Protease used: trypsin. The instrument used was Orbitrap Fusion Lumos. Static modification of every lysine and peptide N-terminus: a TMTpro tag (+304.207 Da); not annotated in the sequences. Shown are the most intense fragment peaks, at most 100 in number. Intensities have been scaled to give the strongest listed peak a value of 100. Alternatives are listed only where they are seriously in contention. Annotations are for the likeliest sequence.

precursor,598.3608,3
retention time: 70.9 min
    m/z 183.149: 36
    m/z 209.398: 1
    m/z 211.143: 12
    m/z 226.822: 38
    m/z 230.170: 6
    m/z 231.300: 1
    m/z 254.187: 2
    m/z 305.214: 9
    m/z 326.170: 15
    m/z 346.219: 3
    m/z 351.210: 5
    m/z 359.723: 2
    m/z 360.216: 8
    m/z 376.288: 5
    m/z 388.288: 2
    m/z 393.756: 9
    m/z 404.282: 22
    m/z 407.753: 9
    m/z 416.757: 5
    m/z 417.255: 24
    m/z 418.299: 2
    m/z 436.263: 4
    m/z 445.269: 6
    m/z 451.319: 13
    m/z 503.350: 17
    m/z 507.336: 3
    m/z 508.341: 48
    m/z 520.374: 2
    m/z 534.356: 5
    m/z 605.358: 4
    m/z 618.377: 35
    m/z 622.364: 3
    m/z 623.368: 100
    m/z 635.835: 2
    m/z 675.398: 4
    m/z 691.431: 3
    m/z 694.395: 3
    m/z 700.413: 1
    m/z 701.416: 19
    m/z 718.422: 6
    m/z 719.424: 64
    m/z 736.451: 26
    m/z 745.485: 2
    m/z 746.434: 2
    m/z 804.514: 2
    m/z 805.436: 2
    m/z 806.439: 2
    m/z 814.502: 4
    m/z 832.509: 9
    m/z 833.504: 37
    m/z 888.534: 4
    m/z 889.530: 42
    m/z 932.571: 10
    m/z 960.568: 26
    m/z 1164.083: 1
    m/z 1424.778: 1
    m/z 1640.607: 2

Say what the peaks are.
183.149 = internal PI-CO, 211.143 = internal PI, 305.214 = cleaved tag, 326.170 = internal PID, 359.723 = y4-H2O++, 360.216 = y4-NH3++, 376.288 = a1+, 404.282 = b1+, 417.255 = y5++, 451.319 = y1+, 503.350 = b2+, 508.341 = y2+, 605.358 = y3-H2O+, 618.377 = b3+, 623.368 = y3+, 691.431 = a4+, 701.416 = b4-H2O+, 719.424 = b4+, 736.451 = y4+, 804.514 = a5+, 814.502 = b5-H2O+, 832.509 = b5+, 833.504 = y5+, 889.530 = b6+, 932.571 = a7+, 960.568 = b7+

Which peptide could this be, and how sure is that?
VVN(deam)TLGAPIDGK
Chance of being right: 0.99

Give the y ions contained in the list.
y1, y2, y3, y4 and y5.

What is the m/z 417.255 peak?
m/z 417.255 = y5++; the last 5 residues (PIDGK), charge 2+.